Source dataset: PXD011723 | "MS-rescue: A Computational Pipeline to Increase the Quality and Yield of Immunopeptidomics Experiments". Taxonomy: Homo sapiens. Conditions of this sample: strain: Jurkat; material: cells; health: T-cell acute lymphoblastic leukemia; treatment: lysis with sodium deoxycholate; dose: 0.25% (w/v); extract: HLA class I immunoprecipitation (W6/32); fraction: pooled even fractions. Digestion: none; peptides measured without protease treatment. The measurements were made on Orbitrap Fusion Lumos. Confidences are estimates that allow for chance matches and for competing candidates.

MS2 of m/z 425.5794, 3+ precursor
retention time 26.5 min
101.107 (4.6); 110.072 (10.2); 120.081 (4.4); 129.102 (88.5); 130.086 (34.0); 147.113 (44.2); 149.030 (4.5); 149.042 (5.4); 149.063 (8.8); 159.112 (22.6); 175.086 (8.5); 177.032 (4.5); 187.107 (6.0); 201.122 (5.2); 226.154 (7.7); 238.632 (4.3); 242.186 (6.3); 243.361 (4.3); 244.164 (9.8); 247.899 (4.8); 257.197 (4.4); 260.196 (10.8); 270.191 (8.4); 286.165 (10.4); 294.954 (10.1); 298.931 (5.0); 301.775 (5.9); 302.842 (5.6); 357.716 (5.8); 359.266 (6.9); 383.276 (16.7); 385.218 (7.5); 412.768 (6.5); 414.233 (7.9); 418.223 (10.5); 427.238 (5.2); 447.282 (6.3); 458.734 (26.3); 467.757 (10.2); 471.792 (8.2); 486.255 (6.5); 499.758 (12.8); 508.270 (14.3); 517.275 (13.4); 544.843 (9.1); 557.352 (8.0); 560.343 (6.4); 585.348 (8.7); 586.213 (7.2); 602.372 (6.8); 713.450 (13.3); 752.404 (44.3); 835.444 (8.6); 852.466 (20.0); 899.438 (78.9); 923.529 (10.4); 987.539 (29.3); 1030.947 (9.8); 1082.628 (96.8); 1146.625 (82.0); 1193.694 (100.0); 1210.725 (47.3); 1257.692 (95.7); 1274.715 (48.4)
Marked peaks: 101.11 a1; 129.10 y1-H2O; 130.09 y1-NH3; 147.11 y1; 242.19 b2; 260.20 y2; 359.27 y3; 385.22 b6(2+); 458.73 b7(2+); 499.76 b8-NH3(2+); 508.27 b8(2+); 517.28 y8(2+); 752.40 b6-NH3; 852.47 b7-CH4SO; 899.44 b7-NH3; 1082.63 y9-CH4SO; 1146.63 y9; 1274.72 prec
Peptide: KLRQENM[+15.9949]VLK 0.99
Mods: oxidation on M7; Calculated mass: 1273.7176 Da; Cleavages seen: 6 of 9; Protein: Sterol regulatory element-binding protein 2 (SREBF2, Q12772); Location: 386-395; Protein's organism: Homo sapiens; Measured neutral mass: 1273.716 Da; Order not shown by the fragments: R3-N6